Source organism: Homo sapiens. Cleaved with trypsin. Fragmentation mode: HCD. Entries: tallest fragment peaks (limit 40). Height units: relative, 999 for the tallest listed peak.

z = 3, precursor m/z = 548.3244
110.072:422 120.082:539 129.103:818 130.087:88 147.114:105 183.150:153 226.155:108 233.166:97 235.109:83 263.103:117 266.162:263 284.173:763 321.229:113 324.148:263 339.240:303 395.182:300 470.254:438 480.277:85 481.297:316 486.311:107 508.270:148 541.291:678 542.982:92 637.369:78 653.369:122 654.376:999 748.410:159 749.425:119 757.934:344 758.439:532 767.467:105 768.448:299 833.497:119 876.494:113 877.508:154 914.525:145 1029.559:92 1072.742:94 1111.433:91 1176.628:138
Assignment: KPLKFDFLLAWHK
Probability: 99%
Other candidates: none in contention
Error: +7.2 ppm; Intensity explained: 83%; Cleavages seen: 12 of 12; From protein: Ribonuclease P protein subunit p40 (RPP40, O75818); Protein positions: 173-185; Protein's organism: Homo sapiens; Neutral mass: 1641.951 Da; Stretches of unproven order: none
Peak labels:
ion	m/z
y1+	147.114
y2+	284.173
y3+	470.254
y4+	541.291
y5+	654.376
y6+	767.467
y7+	914.525
y8+	1029.559
y9+	1176.628
y12++	757.934
b2+	226.155
b3+	339.240
b7+	876.494
y1-H2O+	129.103
y1-NH3+	130.087
y2-H2O+	266.162
y12-NH3++	749.425
b3-H2O+	321.229
internal-FD-CO	235.109
internal-FD	263.103
internal-WH	324.148
internal-AWH	395.182
internal-PLKF	486.311
internal-LAWH	508.270
internal-PLKFDF	748.410
immonium H	110.072
immonium F	120.082
y12++ 13C	758.439